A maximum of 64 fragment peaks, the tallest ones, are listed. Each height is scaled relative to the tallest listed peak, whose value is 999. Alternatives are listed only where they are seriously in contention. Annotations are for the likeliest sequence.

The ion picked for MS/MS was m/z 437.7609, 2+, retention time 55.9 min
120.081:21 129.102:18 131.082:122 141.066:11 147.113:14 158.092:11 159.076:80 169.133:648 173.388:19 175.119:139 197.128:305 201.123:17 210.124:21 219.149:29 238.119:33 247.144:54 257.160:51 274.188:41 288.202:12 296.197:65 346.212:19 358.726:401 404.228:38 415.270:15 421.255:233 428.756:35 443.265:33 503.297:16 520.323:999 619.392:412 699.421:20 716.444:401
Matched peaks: 175.12: y1, 274.19: y2, 421.26: y3, 520.32: y4, 619.39: y5, 716.44: y6, 358.73: y6++, 159.08: b2, 158.09: y1-NH3, 257.16: y2-NH3, 404.23: y3-NH3, 503.30: y4-NH3, 699.42: y6-NH3, 141.07: b2-H2O, 238.12: b3-H2O, 131.08: a2, 428.76: precursor-H2O++, 169.13: int PV-CO, 197.13: int PV, 219.15: int VF-CO, 247.14: int VF, 296.20: int PVV, 346.21: int VVF, 443.27: int PVVF, 120.08: Imm-F
Match: GTPVVFVR, probability 0.99
Modifications: none; Formula: C41H67N11O10; Theoretical neutral mass: 873.5072 Da; Precursor error: +0.0 ppm; Intensity explained: 97%; Backbone bonds with an ion: 6 of 7; Measured neutral mass: 873.507 Da; Order not shown by the fragments: G1-T2

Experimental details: Label-free metaproteomics of stool microbes from healthy volunteers and ulcerative colitis patients, run in parallel with 16S rRNA sequencing, to find proteins differing between the groups. A subset of samples was also enriched with a biotinylated fluorophosphonate probe to profile active serine hydrolases. Recorded for this sample: organism: human gut microbiota; material: fecal microbes (stool). The enzyme used for digestion was trypsin. MS2 spectra: HCD, acquired on Orbitrap Fusion.